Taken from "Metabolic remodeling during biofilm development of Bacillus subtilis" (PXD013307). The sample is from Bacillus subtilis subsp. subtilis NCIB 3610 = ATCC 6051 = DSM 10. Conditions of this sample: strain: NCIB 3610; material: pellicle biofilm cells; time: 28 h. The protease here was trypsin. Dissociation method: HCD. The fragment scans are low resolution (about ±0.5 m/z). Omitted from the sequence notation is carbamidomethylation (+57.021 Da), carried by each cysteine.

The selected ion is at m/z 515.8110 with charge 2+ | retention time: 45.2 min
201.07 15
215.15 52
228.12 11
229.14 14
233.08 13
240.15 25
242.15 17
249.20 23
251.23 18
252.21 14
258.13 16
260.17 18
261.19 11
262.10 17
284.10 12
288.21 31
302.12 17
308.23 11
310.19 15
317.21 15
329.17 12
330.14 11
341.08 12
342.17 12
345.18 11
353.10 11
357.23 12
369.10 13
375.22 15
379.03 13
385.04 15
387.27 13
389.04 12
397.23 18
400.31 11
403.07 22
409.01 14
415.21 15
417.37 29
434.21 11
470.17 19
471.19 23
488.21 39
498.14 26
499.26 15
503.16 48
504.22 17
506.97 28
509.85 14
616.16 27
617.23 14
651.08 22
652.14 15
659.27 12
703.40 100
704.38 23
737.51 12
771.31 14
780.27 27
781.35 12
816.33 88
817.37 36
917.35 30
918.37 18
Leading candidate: LTISLGALDK
Match confidence: secure
Could also be: none
Theoretical neutral mass: 1029.6070 Da | Error: +0.4 ppm | Source protein: Sporulation kinase D (kinD, O31671) | Organism: Bacillus subtilis | Observed mass: 1029.607 Da
Fragment assignments: b2 (215.15), y2 (262.10), b3-18 (310.19), y3 (375.22), b4-18 (397.23), b4 (415.21), y5 (503.16), y5 iso1 (504.22), p-18^2+ (506.97), y6 (616.16), y6 iso1 (617.23), y7 (703.40), y7 iso1 (704.38), y8 (816.33), y8 iso1 (817.37), y9 (917.35), y9 iso1 (918.37)